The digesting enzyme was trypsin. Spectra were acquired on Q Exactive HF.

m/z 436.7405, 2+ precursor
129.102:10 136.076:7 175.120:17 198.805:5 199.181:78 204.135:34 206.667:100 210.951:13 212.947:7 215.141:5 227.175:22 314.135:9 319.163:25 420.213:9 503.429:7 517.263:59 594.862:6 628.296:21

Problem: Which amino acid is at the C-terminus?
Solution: Lysine, written K.

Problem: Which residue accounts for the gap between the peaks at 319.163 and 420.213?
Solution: Difference 101.050, in line with threonine (T) (residue mass 101.048).

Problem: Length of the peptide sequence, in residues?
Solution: Residue count: 8.

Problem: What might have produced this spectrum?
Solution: LLEPTDGK, 85% or LIEPTDGK, 15%
These differ only by I and L, which have the same mass.

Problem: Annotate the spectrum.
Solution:
129.102 → y1-H2O
199.181 → a2
204.135 → y2
227.175 → b2
314.135 → PTD internal
319.163 → y3
420.213 → y4
517.263 → y5
628.296 → y6-H2O

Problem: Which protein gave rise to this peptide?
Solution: ABC transporter ATP-binding protein (PFDSM3638_00915, A0A5C0XT49), residues 69 to 76 (other genes whose proteins hold it: 1).

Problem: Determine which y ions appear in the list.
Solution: y2, y3, y4 and y5.